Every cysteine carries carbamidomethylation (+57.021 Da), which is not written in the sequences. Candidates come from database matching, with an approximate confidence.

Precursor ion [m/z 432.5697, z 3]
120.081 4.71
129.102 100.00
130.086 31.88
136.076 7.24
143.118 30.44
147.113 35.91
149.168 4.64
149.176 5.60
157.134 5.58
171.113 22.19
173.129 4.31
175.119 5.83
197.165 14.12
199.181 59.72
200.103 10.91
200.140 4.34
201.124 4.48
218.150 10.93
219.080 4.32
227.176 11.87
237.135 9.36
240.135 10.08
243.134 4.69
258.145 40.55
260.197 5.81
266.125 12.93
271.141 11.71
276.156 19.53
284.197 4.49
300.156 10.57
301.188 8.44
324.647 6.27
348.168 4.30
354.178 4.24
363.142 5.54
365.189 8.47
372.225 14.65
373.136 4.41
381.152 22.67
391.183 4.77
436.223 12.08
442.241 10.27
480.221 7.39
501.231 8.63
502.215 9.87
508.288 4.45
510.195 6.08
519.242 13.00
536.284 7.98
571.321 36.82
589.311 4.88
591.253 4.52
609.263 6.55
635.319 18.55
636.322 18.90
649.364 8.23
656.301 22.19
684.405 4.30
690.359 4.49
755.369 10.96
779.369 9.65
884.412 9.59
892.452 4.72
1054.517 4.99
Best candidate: KLGLEVHQDEK [0.99]
Theoretical neutral mass: 1294.6881 Da | Precursor error: -0.7 ppm | Source protein: Cytosol non-specific dipeptidase (FN1804, Q8RI32) | Species: Fusobacterium nucleatum
Labelled peaks:
- 129.102: y1-H2O+
- 258.145: y2-H2O+
- 147.113: y1+
- 130.086: y1-NH3+
- 381.152: int(HQD)
- 656.301: y5+
- 276.156: y2+
- 519.242: y4+
- 755.369: y6+
- 300.156: int(GLE)
- 502.215: y4-NH3+
- 884.412: y7+
- 501.231: y4-H2O+
- 480.221: int(VHQD)
- 510.195: int(HQDE)
- 1054.517: y9+
- 391.183: y3+
- 284.197: int(LGL)
- 373.136: int(QDE)

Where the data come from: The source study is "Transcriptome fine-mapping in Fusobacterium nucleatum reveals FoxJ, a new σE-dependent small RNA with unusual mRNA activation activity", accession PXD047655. This one is from Fusobacterium nucleatum subsp. nucleatum ATCC 23726. Gel band excision with in-gel trypsin digestion, or reduction/alkylation, acetone precipitation, Lys-C/trypsin digestion of total protein; nanoLC-MS/MS on Orbitrap Fusion ETD with EASY-nLC 1000; MaxQuant label-free quantification. Recorded for this sample: strain: ATCC 23726; material: cells; genome: NZ_CP028109.1. Peptides were produced with trypsin as the protease. These are HCD spectra acquired on Orbitrap Fusion.